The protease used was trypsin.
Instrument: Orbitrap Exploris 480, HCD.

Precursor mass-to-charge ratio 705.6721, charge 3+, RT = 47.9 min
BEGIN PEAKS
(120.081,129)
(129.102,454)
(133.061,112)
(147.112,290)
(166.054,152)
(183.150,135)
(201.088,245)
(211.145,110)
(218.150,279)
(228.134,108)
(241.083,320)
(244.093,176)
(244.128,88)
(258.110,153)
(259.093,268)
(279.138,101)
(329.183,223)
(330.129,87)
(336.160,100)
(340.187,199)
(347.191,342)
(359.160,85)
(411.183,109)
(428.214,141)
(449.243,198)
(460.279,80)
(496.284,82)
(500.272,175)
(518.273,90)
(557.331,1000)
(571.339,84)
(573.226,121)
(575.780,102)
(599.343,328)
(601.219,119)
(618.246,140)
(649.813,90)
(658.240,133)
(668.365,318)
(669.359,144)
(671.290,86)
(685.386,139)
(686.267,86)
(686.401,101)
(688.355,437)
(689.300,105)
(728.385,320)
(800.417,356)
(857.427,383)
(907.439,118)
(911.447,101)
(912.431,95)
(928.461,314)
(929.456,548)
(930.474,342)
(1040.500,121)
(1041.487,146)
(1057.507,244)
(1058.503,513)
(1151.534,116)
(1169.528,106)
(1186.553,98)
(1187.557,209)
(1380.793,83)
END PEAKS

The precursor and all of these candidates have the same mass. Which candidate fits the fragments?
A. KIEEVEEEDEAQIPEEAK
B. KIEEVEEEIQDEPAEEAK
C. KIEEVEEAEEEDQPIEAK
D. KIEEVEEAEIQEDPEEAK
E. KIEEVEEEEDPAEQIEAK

Candidate C, KIEEVEEAEEEDQPIEAK.

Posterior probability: 0.99
Fragment annotation: {"y1 +K": 147.112, "y2 +A": 218.150, "y3 +E": 347.191, "y4 +I": 460.279, "y5 +P": 557.331, "y6 +Q": 685.386, "y7 +D": 800.417, "y8 +E": 929.456, "y9 +E": 1058.503, "y10 +E": 1187.557, "b4": 500.272, "b5 +V": 599.343, "b6 +E": 728.385, "b7 +E": 857.427, "b8 +A": 928.461, "b9 +E": 1057.507, "b10 +E": 1186.553, "y1-18": 129.102, "y3-18": 329.183, "y6-17": 668.365, "y8-17": 912.431, "y9-18": 1040.500, "y9-17": 1041.487, "b8-17": 911.447, "b10-17": 1169.528, "int. PI-28": 183.150, "int. EA": 201.088, "int. PI": 211.145, "int. EE-18": 241.083, "int. DQ": 244.093, "int. EE": 259.093, "int. EEA": 330.129, "int. PIE": 340.187}